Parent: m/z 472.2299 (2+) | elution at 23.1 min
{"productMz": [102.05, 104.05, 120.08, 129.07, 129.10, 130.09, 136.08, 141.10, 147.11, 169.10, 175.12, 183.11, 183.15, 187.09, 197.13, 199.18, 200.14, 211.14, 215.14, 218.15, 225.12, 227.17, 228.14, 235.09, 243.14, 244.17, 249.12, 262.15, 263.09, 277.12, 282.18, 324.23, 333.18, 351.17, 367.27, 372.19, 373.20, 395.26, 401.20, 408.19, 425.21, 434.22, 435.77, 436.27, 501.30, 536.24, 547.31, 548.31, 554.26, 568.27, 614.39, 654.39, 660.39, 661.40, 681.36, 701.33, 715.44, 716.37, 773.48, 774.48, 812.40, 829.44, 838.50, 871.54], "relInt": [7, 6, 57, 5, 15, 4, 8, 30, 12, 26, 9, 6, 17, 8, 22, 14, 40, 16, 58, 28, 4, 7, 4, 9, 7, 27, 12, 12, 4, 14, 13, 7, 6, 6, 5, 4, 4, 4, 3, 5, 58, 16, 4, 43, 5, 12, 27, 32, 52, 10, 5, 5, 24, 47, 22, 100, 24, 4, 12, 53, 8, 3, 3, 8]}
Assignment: EIFEYSR 99%
Modifications: none
Molecular formula: C43H62N10O14
Theoretical neutral mass: 942.4447 Da
Precursor mass error: +0.6 ppm
Explained intensity: 36%
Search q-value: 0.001
Source protein: Virion core protein (Lumpy skin disease virus)-like protein (Celly_1134, F0RFL4)
Measured neutral mass: 942.445 Da
Peaks accounted for:
a1 102.05
F immonium 120.08
Y immonium 136.08
y1 175.12
a2 215.14
b2-18 225.12
b2 243.14
y2 262.15
y5^2 351.17
b3-18 372.19
y3-17 408.19
y3 425.21
y4-18 536.24
y4 554.26
y5 701.33
Probable co-eluting peptide: APLIITDAK (2+), giving y1 147.11, b2 169.10, y2 218.15, b3 282.18, y3 333.18, b4 395.26, y4 434.22, y5 547.31, y6 660.39, y7 773.48

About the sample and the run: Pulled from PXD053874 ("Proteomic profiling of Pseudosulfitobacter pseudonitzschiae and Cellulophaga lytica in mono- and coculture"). Species listed for the study: Cellulophaga lytica and Pseudosulfitobacter pseudonitzschiae. Recorded for this sample: material: cells from agar colonies; medium: RMAR agar (1.2% agar). Proteins were subjected to digestion with trypsin. Recorded with HCD fragmentation (instrument: Orbitrap Exploris 480).